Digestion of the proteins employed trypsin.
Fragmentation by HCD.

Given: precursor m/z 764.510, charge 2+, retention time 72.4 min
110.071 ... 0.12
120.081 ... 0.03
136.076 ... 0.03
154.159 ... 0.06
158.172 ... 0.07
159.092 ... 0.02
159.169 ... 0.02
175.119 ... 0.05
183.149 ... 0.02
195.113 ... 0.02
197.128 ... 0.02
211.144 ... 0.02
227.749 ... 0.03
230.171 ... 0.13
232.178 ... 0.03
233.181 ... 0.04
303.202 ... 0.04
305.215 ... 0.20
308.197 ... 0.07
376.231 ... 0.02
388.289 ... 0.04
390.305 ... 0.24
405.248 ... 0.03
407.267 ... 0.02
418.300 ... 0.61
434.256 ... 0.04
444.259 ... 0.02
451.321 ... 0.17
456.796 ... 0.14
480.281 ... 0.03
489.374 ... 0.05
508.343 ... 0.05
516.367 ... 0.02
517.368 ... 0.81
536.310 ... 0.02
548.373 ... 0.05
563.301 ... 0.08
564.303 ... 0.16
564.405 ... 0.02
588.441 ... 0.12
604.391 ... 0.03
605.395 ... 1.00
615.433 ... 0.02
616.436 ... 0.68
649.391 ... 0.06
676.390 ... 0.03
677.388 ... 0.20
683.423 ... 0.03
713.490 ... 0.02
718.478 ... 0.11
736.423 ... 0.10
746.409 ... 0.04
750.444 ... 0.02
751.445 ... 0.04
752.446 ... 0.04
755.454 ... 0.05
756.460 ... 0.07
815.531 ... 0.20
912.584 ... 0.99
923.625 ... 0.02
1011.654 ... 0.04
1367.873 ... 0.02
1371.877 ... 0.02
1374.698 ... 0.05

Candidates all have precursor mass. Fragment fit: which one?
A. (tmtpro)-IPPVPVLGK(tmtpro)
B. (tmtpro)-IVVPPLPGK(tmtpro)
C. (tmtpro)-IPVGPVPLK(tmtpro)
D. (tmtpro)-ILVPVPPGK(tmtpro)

Candidate B: (tmtpro)-IVVPPLPGK(tmtpro). Totals of matched b and y ions: 3 for A, 13 for B, 3 for C and 5 for D.

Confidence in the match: 0.99
Fragment annotation: 451.321: y1; 508.343: y2; 605.395: y3; 718.478: y4; 815.531: y5; 912.584: y6; 456.796: y6^2+; 1011.654: y7; 418.300: b1; 517.368: b2; 616.436: b3; 713.490: b4; 923.625: b6; 390.305: a1; 489.374: a2; 588.441: a3; 183.149: int. PL-CO; 195.113: int. PP; 197.128: int. VP; 211.144: int. PL; 308.197: int. PPL; 405.248: int. PPLP; 407.267: int. VPPL; 305.215: tag ion